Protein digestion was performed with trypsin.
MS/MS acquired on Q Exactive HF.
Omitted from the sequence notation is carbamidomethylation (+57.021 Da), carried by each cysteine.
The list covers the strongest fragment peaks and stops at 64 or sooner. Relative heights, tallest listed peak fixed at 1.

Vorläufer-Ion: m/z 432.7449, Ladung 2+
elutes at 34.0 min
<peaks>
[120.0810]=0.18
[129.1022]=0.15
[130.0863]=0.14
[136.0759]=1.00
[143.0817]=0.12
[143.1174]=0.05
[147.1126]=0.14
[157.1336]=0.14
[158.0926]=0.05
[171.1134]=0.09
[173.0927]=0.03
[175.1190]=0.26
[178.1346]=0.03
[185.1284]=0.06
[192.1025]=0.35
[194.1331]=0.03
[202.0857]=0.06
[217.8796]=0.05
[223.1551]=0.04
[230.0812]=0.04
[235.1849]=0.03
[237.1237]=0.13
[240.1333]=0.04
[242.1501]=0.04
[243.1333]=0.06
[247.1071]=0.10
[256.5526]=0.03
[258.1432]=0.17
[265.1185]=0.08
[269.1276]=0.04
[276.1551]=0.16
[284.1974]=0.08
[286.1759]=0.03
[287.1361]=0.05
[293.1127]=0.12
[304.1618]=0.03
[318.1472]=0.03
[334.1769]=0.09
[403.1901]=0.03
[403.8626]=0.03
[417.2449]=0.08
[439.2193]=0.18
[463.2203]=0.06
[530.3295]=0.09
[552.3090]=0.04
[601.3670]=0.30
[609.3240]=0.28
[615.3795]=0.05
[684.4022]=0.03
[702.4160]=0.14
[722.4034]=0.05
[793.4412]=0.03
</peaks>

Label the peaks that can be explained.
{"y1-H2O": 129.1022, "y1-NH3": 130.0863, "imm(Y)": 136.0759, "b2": 143.0817, "IG-CO internal": 143.1174, "y1": 147.1126, "AI-CO internal": 157.1336, "IG internal": 171.1134, "AI internal": 185.1284, "AIG internal": 242.1501, "y2-H2O": 258.1432, "y2": 276.1551, "IGL internal": 284.1974, "YE internal": 293.1127, "GLY internal": 334.1769, "y3": 439.2193, "GLYE internal": 463.2203, "y4": 552.3090, "y5": 609.3240, "y6": 722.4034, "y7": 793.4412}

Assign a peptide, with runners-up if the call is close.
AAIGLYEK [0.99]
Likely co-fragmented peptide: YTALIER, charge 2, m/z 433.24; its peaks: y1 175.1190, b2 265.1185, y2 304.1618, y3 417.2449, y4 530.3295, y5 601.3670, y6 702.4160